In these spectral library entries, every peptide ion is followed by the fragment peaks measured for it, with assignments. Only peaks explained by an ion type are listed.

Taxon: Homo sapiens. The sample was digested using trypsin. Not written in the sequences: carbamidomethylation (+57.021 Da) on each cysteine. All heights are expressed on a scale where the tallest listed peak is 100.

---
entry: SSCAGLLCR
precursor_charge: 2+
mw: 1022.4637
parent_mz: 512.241
mz_array: [335.103,335.151,431.213,448.236,561.318,601.321,618.341,689.379,832.381,849.414]
intensity_array: [5,7,4,23,13,6,85,100,4,36]
annotation: ["b3","y2","y3-NH3","y3","y4","y5-NH3","y5","y6","y7-NH3","y7"]
Estimated probability: 0.99

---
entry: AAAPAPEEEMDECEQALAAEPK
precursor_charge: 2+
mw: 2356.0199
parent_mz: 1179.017
mz_array: [364.194,373.206,382.207,444.237,479.268,515.285,580.308,608.301,628.368,653.279,699.403,737.349,802.327,827.465,866.391,988.415,997.437,1112.455,1170.005,2143.924,2214.958]
intensity_array: [3,19,14,12,5,7,3,4,3,4,6,7,3,5,2,24,3,3,11,100,48]
annotation: ["b5-H2O","y3","b5","y4","b6","y5","a7","b7","y6","internal PAPEEE","y7","b8","y14-NH3(2+)","y8","b9","y17(2+)","b10","b11","p-H2O(2+)","y19","y20"]
Estimated probability: 0.99